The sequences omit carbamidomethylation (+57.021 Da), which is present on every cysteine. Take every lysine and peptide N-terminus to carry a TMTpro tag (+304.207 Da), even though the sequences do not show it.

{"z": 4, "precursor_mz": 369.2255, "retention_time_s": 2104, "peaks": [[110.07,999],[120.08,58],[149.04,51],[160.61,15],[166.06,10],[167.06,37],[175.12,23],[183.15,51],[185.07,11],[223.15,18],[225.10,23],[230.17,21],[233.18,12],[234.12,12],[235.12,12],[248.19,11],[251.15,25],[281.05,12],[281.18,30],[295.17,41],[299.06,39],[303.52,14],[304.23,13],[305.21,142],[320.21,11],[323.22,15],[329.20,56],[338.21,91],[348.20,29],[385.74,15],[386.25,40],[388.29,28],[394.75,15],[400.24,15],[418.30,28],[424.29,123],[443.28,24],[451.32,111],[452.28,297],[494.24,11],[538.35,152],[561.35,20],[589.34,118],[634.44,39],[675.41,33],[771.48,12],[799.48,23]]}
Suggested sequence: FHPLHSK
Estimated probability: 0.99
Chemical formula: C57[13C]14H110N14[15N]4O15
Mass error: -1.4 ppm
Explained intensity: 82%
Bonds covered: 6 of 6
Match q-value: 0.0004
Protein's organism: Homo sapiens
Matched peaks: 110.07 is immonium H, 120.08 is immonium F, 223.15 is LH-CO internal, 225.10 is HS internal, 235.12 is HP internal, 251.15 is LH internal, 295.17 is b2++, 305.21 is intact tag, 329.20 is y3-H2O++, 338.21 is y3++, 348.20 is HPL internal, 385.74 is y4-H2O++, 394.75 is y4++, 400.24 is b4++, 424.29 is a1, 443.28 is y5++, 451.32 is y1, 452.28 is b1, 538.35 is y2, 561.35 is a2, 589.34 is b2, 675.41 is y3, 771.48 is a4, 799.48 is b4

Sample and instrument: The material is from Homo sapiens. The proteins were cleaved with trypsin. MS instrument: Orbitrap Exploris 480 | fragmentation: HCD.